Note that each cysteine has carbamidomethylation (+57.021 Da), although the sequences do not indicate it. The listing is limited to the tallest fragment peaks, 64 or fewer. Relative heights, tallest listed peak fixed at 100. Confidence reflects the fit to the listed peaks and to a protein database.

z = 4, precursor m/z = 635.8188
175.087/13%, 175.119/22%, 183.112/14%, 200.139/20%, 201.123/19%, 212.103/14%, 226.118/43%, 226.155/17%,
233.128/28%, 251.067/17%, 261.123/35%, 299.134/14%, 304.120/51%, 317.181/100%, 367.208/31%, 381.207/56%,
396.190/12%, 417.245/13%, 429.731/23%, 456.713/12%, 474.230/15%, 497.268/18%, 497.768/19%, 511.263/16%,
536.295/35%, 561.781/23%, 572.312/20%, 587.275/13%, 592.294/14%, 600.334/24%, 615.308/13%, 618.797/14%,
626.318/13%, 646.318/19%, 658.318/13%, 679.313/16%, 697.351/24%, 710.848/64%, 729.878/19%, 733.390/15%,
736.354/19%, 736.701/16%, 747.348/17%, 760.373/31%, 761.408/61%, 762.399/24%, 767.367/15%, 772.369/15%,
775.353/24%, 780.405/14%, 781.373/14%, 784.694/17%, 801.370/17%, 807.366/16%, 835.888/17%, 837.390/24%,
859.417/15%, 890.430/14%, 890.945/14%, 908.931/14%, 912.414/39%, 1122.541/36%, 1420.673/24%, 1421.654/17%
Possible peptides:
1) LRHEPQPYVPSNPIHENDIER 99%
Modifications: none; Chemical formula: C111H170N34O35; Explained intensity: 54%; Bonds covered: 13 of 20
Assignments: 175.119: y1+ | 212.103: int. NP | 226.118: int. PQ | 233.128: int. PY-CO | 261.123: int. PY | 299.134: int. PSN | 317.181: b5++ | 381.207: b6++ | 396.190: int. PSNP | 417.245: y3+ | 429.731: b7++ | 456.713: y7++ | 474.230: y12+++ | 511.263: b8++ | 536.295: b4+ | 561.781: y9++ | 618.797: y10++ | 646.318: y5+ | 658.318: int. PYVPSN | 710.848: y12++ | 760.373: y13++ | 761.408: b6+ | 775.353: y6+ | 890.430: y15++ | 912.414: y7+ | 1122.541: y9+ | 1420.673: y12+

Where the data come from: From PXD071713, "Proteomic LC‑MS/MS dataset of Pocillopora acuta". The sample material stems from Pocillopora acuta. Sample details: material: whole larvae (pool of 10); time: stage 4 settler. The digestion used trypsin. Precursors were fragmented using HCD; instrument: Q Exactive HF.